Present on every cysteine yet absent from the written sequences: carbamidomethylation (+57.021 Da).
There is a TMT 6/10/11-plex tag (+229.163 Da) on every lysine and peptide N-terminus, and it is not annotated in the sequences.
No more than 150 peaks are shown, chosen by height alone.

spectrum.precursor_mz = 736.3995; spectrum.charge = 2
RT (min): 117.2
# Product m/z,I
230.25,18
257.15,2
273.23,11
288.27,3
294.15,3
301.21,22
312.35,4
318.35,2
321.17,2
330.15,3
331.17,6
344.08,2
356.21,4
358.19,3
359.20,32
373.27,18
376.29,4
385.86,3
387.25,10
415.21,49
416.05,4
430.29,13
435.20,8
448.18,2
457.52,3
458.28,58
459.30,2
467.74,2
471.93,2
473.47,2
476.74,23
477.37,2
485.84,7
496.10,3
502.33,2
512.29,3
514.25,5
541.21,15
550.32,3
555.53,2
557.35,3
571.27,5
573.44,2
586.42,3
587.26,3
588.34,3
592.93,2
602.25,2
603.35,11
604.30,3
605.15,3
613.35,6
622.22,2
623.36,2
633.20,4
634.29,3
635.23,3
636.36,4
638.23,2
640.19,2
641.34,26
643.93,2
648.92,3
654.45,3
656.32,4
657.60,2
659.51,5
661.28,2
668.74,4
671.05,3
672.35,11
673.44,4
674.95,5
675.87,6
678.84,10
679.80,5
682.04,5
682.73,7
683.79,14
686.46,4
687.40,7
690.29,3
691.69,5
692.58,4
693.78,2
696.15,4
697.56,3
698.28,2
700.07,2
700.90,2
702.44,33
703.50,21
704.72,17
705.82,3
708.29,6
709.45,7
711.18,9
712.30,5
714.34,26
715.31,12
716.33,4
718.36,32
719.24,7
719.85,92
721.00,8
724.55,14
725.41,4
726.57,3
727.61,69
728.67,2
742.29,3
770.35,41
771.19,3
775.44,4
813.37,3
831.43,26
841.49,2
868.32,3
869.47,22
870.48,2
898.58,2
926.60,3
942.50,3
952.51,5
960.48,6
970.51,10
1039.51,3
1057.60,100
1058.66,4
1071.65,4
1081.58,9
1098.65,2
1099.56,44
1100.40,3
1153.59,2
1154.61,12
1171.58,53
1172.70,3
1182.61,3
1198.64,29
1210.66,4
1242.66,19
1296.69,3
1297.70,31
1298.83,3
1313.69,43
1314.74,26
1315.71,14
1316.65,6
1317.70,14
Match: ANPEEVTEVVR - firm
Modifications: only the fixed ones
Molecular formula: C60[13C]4H107N16[15N]O22
Theoretical neutral mass: 1470.7881 Da
Precursor mass error: -2.5 ppm
Share of listed intensity explained: 45%
Cleavages seen: 10 of 10
Explained peaks:
373.27: y3 +VVR
502.33: y4 +E
603.35: y5 +T
702.44: y6 +V
831.43: y7 +E
960.48: y8 +E
1057.60: y9 +P
1171.58: y10 +N
301.21: b1 +A
415.21: b2 +N
512.29: b3 +P
641.34: b4 +E
770.35: b5 +E
869.47: b6 +V
970.51: b7 +T
1099.56: b8 +E
1198.64: b9 +V
1297.70: b10 +V
257.15: y2-NH3
356.21: y3-NH3
1039.51: y9-H2O
1153.59: y10-H2O
1154.61: y10-NH3
952.51: b7-H2O
1081.58: b8-H2O
273.23: a1
387.25: a2
613.35: a4
727.61: prec-H2O^2
416.05: b2 iso1
604.30: y5 iso1
771.19: b5 iso1
870.48: b6 iso1
1058.66: y9 iso1
1100.40: b8 iso1
1172.70: y10 iso1
1298.83: b10 iso1

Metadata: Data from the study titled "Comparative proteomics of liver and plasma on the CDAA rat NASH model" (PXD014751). The specimen is from Rattus norvegicus. Recorded for this sample: strain: Han Wistar (RjHan:WI); time: 12 weeks on diet; diet: CDAA and CSAA animals mixed in one TMT plex. Enzyme: trypsin. Fragmentation by CID; spectra measured on Orbitrap Fusion Lumos. Fragment m/z values are accurate only to about 0.5.